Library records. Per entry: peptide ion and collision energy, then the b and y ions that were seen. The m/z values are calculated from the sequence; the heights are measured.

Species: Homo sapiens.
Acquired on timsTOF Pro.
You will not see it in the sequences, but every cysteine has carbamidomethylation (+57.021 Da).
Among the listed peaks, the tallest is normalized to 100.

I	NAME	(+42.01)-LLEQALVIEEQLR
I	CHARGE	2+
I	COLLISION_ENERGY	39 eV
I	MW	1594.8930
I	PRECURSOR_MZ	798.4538
269.186 : 57 = b(2); 288.203 : 55 = y(2); 416.262 : 41 = y(3);
526.287 : 66 = b(4); 545.304 : 47 = y(4); 597.324 : 82 = b(5);
674.347 : 100 = y(5); 710.408 : 73 = b(6); 787.431 : 57 = y(6);
809.477 : 45 = b(7); 886.499 : 48 = y(7); 999.583 : 89 = y(8);
1070.620 : 43 = y(9); 1198.679 : 14 = y(10)
END

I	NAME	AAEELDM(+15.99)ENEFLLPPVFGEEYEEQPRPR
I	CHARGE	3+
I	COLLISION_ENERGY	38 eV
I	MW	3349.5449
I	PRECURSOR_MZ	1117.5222
391.717 : 36 = y(6)²⁺; 401.167 : 21 = b(4); 514.251 : 64 = b(5);
525.326 : 7 = y(4); 537.770 : 28 = y(8)²⁺; 602.291 : 42 = y(9)²⁺;
629.278 : 65 = b(6); 653.384 : 24 = y(5); 666.813 : 27 = y(10)²⁺;
695.323 : 32 = y(11)²⁺; 768.857 : 42 = y(12)²⁺; 776.313 : 27 = b(7);
866.918 : 30 = y(14)²⁺; 905.356 : 18 = b(8); 915.444 : 100 = y(15)²⁺;
971.987 : 65 = y(16)²⁺; 1019.399 : 7 = b(9); 1028.529 : 41 = y(17)²⁺;
1074.533 : 9 = y(8); 1102.063 : 33 = y(18)²⁺; 1148.441 : 31 = b(10);
1166.584 : 51 = y(19)²⁺; 1223.605 : 15 = y(20)²⁺; 1288.127 : 25 = y(21)²⁺;
1295.510 : 6 = b(11); 1361.645 : 36 = y(22)²⁺; 1408.594 : 6 = b(12);
1419.158 : 19 = y(23)²⁺; 1475.700 : 14 = y(24)²⁺; 1521.678 : 26 = b(13);
1604.743 : 9 = y(26)²⁺
END

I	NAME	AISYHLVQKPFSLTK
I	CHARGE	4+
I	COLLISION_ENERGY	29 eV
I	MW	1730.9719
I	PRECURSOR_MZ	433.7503
248.160 : 76 = y(2); 361.245 : 27 = y(3); 448.277 : 47 = y(4);
524.313 : 31 = y(9)²⁺; 572.283 : 11 = b(5); 595.345 : 60 = y(5);
686.375 : 64 = b(12)²⁺; 692.398 : 100 = y(6); 784.435 : 44 = b(7);
820.493 : 48 = y(7); 1047.620 : 58 = y(9); 1160.704 : 74 = y(10)
END

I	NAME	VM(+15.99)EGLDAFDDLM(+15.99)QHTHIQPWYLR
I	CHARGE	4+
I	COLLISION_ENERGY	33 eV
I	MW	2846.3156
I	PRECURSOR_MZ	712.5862
247.111 : 61 = b(2); 367.703 : 100 = y(5)²⁺; 376.154 : 89 = b(3);
433.175 : 59 = b(4); 451.266 : 58 = y(3); 546.259 : 50 = b(5);
637.346 : 48 = y(4); 661.286 : 59 = b(6); 732.323 : 50 = b(7);
734.398 : 51 = y(5); 739.886 : 74 = y(11)²⁺; 813.404 : 67 = y(12)²⁺;
862.457 : 60 = y(6); 868.369 : 66 = b(15)²⁺; 869.946 : 52 = y(13)²⁺;
927.459 : 27 = y(14)²⁺; 975.541 : 72 = y(7); 984.973 : 97 = y(15)²⁺;
1094.026 : 88 = y(17)²⁺; 1109.446 : 11 = b(10); 1151.539 : 60 = y(18)²⁺;
1213.648 : 74 = y(9); 1236.592 : 11 = y(20)²⁺; 1350.707 : 57 = y(10)
END

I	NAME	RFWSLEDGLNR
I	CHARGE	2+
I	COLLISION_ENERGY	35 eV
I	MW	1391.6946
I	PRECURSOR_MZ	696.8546
459.267 : 100 = y(4); 490.256 : 16 = b(3); 574.294 : 8 = y(5);
577.288 : 58 = b(4); 690.372 : 22 = b(5); 703.337 : 34 = y(6);
816.421 : 22 = y(7); 819.415 : 32 = b(6); 903.453 : 9 = y(8);
934.442 : 71 = b(7); 991.463 : 8 = b(8); 1104.547 : 77 = b(9);
1236.601 : 20 = y(10)
END